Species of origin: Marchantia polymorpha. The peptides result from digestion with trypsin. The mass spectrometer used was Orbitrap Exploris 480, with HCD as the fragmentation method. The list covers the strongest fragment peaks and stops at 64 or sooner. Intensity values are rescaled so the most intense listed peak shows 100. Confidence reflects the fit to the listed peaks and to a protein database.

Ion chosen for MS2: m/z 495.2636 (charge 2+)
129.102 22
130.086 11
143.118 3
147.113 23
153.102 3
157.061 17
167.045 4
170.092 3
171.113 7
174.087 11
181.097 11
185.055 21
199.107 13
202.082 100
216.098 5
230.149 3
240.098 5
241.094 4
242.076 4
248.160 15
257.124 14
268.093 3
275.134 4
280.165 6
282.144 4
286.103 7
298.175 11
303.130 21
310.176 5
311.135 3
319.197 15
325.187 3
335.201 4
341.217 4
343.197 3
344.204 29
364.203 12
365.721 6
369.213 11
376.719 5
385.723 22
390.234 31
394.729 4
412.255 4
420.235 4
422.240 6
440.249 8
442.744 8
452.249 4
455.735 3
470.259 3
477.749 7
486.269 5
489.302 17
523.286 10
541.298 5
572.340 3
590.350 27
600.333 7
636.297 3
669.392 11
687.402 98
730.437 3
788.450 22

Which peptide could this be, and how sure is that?
1. SNTPTVAATK (prob. 99%)

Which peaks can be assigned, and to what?
y1-H2O+ 129.102
y1-NH3+ 130.086
int VA-CO 143.118
y1+ 147.113
int VA 171.113
a2+ 174.087
int TP-H2O 181.097
b2-NH3+ 185.055
int TP 199.107
b2+ 202.082
int NT 216.098
y2-H2O+ 230.149
y2+ 248.160
a3+ 275.134
int PTV-H2O 280.165
b3-NH3+ 286.103
int PTV 298.175
b3+ 303.130
y3+ 319.197
y7-H2O++ 335.201
int TVAA 343.197
y7++ 344.204
int PTVA 369.213
y8-H2O++ 385.723
y4+ 390.234
y8++ 394.729
int PTVAA 440.249
y9-H2O++ 442.744
y5+ 489.302
int PTVAAT 541.298
y6-H2O+ 572.340
y6+ 590.350
y7-H2O+ 669.392
y7+ 687.402
y8+ 788.450

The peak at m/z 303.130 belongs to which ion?
The peak at m/z 303.130 is assigned to b3+, which represents the first 3 residues (SNT), charge 1+.

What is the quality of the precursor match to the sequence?
Calculated m/z: 495.2667; error: -6.3 ppm.

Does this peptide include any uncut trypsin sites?
It has none.